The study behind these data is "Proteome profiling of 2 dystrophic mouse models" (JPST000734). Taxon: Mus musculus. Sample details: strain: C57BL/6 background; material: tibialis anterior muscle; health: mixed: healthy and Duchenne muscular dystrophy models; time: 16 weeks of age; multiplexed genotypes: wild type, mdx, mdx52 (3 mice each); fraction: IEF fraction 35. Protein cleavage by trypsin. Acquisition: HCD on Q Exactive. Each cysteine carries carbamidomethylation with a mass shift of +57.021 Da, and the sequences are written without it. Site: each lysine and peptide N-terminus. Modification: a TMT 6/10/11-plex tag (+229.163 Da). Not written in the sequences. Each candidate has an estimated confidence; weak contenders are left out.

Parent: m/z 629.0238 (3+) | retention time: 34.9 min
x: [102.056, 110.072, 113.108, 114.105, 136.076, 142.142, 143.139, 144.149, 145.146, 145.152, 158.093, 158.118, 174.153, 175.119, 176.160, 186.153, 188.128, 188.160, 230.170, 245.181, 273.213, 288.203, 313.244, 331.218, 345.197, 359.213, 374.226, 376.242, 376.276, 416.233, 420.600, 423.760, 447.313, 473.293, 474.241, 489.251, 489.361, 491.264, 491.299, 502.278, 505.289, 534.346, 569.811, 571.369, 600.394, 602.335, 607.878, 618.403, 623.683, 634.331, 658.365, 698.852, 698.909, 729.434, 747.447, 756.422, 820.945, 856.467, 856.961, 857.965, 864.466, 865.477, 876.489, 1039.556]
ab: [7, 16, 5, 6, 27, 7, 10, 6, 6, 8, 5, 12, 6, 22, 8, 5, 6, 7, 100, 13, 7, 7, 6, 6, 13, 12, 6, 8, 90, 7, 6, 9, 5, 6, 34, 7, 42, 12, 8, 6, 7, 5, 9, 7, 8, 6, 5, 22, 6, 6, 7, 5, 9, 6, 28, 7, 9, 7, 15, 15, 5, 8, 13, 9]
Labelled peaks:
102.056  E immonium
230.170  whole tag
245.181  y2^2
374.226  y4^2
376.276  y1
489.361  y2
505.289  b5^2
569.811  b6^2
600.394  y3-H2O
618.403  y3
634.331  b7^2
698.852  b8^2
729.434  y4-H2O
747.447  y4
876.489  y5
Assignment: KAAELEEELK plus a calcium ion in place of two protons (+37.947 Da), site not determined
Estimated confidence: fairly high
Precursor neutral mass: 1884.050 Da